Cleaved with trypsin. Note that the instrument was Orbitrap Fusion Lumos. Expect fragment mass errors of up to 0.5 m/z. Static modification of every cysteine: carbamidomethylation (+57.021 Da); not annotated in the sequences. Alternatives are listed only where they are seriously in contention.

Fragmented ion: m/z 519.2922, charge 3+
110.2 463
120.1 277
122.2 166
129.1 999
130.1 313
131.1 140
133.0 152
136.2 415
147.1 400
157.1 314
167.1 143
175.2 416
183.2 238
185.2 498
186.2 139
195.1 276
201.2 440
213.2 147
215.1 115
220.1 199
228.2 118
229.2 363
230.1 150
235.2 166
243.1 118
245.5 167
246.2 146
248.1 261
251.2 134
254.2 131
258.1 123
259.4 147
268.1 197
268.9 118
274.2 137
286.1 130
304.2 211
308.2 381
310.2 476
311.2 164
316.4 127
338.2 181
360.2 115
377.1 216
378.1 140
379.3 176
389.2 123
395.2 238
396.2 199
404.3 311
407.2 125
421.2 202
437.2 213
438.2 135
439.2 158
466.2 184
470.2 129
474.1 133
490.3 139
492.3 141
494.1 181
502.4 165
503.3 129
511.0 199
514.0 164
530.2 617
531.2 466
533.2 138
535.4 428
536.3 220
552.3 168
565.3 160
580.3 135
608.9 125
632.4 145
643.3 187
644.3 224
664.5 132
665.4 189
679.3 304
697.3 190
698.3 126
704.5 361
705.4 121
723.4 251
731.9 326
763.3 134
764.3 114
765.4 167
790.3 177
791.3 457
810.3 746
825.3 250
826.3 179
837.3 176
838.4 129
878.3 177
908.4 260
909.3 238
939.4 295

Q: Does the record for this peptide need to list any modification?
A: No, there is none to report.

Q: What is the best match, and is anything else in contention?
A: KVIGHLANGNLEYK
Confidence: 0.99

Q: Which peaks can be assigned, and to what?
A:
110.2 imm H
129.1 y1-H2O
136.2 imm Y
147.1 y1
228.2 b2
310.2 y2
360.2 b7 2+
439.2 y3
535.4 b5
552.3 y4
723.4 y6
837.3 y7
908.4 y8